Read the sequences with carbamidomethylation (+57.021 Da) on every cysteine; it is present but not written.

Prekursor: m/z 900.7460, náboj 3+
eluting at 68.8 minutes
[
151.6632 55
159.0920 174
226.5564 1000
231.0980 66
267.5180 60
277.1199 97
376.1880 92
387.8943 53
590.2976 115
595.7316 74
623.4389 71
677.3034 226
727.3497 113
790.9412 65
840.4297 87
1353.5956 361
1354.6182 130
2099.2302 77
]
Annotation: 590.30: y5, 727.35: y6, 840.43: y7, 1353.60: y12, 677.30: y12^2, 231.10: b2, 376.19: int. FEV, 159.09: imm W
Interpretation: TEWEQGIFEVQPGDEDIHTANER
Estimated probability: 60%
Not ruled out: none close

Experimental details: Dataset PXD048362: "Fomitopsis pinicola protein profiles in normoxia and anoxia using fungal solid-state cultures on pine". organism=Fomitopsis pinicola. Proteins were proteolysed with trypsin. Tandem mass spectra were obtained on Orbitrap Exploris 480.